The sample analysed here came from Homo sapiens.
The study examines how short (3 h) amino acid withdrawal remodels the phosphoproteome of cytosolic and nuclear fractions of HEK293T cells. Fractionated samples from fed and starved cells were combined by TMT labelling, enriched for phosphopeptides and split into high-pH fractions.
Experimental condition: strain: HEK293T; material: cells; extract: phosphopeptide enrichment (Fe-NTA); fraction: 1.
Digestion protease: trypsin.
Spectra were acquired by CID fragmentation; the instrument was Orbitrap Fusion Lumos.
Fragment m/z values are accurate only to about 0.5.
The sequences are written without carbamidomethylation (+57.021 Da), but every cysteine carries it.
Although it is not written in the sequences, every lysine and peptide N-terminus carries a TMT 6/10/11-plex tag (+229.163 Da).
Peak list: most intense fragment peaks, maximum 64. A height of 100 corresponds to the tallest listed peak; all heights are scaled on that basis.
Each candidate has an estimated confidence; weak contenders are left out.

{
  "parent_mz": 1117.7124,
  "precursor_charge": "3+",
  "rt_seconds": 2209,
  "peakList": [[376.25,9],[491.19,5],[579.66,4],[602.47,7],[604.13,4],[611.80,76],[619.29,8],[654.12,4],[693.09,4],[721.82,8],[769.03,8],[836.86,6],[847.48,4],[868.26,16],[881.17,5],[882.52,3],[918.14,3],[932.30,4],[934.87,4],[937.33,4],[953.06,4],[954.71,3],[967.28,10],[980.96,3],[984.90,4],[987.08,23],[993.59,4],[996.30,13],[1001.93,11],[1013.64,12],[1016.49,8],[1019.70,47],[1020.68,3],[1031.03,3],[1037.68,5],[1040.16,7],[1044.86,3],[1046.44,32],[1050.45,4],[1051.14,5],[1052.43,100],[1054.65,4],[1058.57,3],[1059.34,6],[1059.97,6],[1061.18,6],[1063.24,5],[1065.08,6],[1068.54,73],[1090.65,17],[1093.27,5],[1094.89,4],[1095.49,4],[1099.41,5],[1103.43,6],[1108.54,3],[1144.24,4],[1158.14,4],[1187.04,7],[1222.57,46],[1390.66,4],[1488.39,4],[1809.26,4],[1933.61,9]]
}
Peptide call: GHDDDVS[Phospho]S[Phospho]T[Phospho]S[Phospho]EDDGYPEDM[Oxidation]DQDK, probability 0.90
Formula: C116[13C]8H189N29[15N]2O67P4S | Monoisotopic mass: 3350.1215 Da | Precursor mass error: -1.8 ppm | Explained intensity: 32% | Cleavages seen: 12 of 22 | Protein: WW domain-binding protein 11 (WBP11, Q9Y2W2) | Position in protein: 244-266 | Species: Homo sapiens
Labelled peaks: 611.80 [y8²⁺] | 1222.57 [y8] | 868.26 [b6] | 996.30 [y6] | 376.25 [y1] | 721.82 [y10²⁺] | 1016.49 [b15-H3PO4²⁺ or y22-H2O³⁺] | 769.03 [b5] | 619.29 [y3] | 1187.04 [b18-H3PO4²⁺] | 836.86 [y12²⁺] | 491.19 [y2] | 881.17 [y5] | 654.12 [b4] | 1488.39 [b22²⁺] | 984.90 [y14²⁺] | 937.33 [b7-H3PO4] | 934.87 [b14-H3PO4²⁺]